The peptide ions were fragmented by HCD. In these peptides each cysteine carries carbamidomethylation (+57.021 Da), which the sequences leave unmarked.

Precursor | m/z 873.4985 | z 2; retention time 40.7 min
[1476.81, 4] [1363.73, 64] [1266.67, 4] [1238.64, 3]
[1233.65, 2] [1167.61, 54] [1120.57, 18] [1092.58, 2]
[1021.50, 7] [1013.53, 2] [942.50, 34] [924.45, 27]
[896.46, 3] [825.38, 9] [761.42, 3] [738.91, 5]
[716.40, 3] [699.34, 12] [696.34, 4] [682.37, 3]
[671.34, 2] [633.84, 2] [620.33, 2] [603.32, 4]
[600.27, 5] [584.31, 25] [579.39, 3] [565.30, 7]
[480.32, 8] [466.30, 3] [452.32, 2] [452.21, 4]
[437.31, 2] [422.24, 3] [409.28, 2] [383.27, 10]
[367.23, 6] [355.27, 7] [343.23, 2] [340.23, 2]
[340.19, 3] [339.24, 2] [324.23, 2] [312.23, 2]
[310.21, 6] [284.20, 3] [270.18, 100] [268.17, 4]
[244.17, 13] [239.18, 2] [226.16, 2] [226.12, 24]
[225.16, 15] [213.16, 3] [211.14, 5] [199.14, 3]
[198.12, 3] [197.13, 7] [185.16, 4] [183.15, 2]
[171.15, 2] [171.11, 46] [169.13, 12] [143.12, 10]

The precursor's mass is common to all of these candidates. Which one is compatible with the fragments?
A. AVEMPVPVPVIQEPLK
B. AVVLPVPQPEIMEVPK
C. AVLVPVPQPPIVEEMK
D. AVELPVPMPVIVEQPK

The answer is B, AVVLPVPQPEIMEVPK.

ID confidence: very strong
Peak annotations:
a2+	143.12
internal PV-CO	169.13
b2+	171.11
internal VV-CO	171.15
internal LP-CO	183.15
internal VL-CO	185.16
internal PV	197.13
internal PQ-CO	198.12
internal VV	199.14
internal LP	211.14
internal VL	213.16
internal PQ	226.12
y2-H2O+	226.16
y2+	244.17
b3+	270.18
internal VLP	310.21
internal VVL	312.23
internal PEI	340.19
y3+	343.23
a4+	355.27
b4+	383.27
internal VVLP	409.28
internal PVPQ	422.24
internal PQPE	452.21
a5+	452.32
b5+	480.32
internal PQPEI	565.30
b6+	579.39
y10++	584.31
internal PEIME	600.27
y5+	603.32
y11++	633.84
y12++	682.37
internal PQPEIM	696.34
internal PEIMEV	699.34
y6+	716.40
y13++	738.91
y8+	942.50
y10+	1167.61
y11+	1266.67
y12+	1363.73
y13+	1476.81